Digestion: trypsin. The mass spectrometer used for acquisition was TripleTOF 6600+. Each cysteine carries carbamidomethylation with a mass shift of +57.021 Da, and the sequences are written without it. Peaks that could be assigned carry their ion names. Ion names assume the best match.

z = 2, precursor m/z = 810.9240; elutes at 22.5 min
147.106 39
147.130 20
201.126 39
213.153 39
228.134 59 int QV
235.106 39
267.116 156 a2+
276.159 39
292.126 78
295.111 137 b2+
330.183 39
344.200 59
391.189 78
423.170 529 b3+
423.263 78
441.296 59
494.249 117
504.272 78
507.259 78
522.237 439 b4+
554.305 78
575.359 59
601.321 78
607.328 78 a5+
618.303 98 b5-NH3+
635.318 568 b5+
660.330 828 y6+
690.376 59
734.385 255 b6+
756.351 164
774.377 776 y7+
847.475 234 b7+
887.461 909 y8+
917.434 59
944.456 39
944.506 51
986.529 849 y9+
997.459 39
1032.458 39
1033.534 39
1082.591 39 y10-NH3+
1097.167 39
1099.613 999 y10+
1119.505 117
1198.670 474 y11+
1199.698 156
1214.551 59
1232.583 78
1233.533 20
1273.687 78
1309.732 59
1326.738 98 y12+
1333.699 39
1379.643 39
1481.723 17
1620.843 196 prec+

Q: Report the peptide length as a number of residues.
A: The peptide is 14 residues long.

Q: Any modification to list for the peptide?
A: No, nothing to report.

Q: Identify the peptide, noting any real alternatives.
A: MYQVLVLNPNSSQK
ID confidence: 99%

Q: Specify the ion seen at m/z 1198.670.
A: What appears at m/z 1198.670 is y11+, namely the last 11 residues (VLVLNPNSSQK), charge 1+.

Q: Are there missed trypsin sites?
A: No site was missed.